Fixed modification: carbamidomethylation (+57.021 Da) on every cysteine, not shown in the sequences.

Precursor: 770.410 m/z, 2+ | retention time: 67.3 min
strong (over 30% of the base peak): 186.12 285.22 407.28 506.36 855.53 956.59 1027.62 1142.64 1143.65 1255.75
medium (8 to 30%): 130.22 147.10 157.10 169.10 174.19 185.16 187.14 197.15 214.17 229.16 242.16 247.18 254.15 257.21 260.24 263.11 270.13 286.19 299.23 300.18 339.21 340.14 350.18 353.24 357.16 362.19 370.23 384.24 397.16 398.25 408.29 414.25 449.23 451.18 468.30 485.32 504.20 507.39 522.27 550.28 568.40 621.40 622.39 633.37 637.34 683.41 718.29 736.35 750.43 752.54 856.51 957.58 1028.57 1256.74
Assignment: VGQLDATSFDVFLK (prob. 0.99)
Modifications: none
Molecular formula: C71H110N16O22
Share of listed intensity explained: 60%
Cleavages seen: 11 of 13
Protein match: Dynein heavy chain, putative (Tb03.27F10.490, Q57WX6)
Position in protein: 3856-3869
Organism: Trypanosoma brucei
Precursor neutral mass: 1538.805 Da
Assignments: 147.10 -> y1, 157.10 -> b2, 242.16 -> y2-H2O, 257.21 -> a3, 260.24 -> y2, 285.22 -> b3, 370.23 -> a4, 398.25 -> b4, 407.28 -> y3, 408.29 -> y3 isotope, 485.32 -> a5, 506.36 -> y4, 507.39 -> y4 isotope, 621.40 -> y5, 622.39 -> y5 isotope, 750.43 -> y6-H2O, 855.53 -> y7, 856.51 -> y7 isotope, 956.59 -> y8, 957.58 -> y8 isotope, 1027.62 -> y9, 1028.57 -> y9 isotope, 1142.64 -> y10, 1143.65 -> y10 isotope, 1255.75 -> y11, 1256.74 -> y11 isotope

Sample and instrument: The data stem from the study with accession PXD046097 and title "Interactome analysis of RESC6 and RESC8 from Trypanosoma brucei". Species: Trypanosoma brucei. Conditions of this sample: strain: procyclic form 29-13; material: mitochondrial extract; extract: streptavidin pulldown of biotinylated proteins; genotype: parental (no TurboID). Digestion protease: trypsin. The spectra come from Orbitrap Fusion Lumos, and fragmentation was by HCD. Fragment masses are of low resolution, good to about 0.5 m/z.